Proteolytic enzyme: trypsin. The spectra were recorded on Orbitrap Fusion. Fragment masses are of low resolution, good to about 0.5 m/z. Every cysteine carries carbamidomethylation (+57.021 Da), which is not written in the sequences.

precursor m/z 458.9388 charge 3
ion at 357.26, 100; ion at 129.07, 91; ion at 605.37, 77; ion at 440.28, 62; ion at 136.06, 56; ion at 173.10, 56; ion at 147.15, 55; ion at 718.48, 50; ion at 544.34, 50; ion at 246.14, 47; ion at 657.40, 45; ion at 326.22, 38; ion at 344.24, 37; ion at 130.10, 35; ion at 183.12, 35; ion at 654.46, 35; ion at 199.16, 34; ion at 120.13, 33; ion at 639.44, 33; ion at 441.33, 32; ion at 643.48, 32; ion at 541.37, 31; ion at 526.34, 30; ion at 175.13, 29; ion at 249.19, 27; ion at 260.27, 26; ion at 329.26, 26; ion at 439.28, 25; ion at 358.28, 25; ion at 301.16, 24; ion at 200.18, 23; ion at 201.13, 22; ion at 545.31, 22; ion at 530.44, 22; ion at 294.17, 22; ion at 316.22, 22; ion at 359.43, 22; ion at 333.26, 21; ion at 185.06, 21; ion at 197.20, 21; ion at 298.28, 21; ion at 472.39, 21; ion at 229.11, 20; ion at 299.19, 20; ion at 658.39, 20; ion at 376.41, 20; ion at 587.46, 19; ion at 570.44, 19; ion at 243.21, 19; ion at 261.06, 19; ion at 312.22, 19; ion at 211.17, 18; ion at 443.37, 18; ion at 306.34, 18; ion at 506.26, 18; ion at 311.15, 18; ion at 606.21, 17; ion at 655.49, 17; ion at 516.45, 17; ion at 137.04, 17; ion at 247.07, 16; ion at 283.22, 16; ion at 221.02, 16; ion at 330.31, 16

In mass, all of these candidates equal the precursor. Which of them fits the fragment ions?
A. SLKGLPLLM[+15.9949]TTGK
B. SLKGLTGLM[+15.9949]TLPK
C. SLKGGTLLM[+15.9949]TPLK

C fits best.

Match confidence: confident, 99%
Assigned peaks: y1 147.15, a2 173.10, b2-H2O 183.12, y2-NH3 243.21, y2 260.27, b3-NH3 312.22, b3 or b7 2+ 329.26, y3 357.26, y3 iso1 358.28, b5 443.37, b6-H2O 526.34, b6 544.34, b6 iso1 545.31, y5 605.37, y5 iso1 606.21, b7 657.40, b7 iso1 658.39, y6 718.48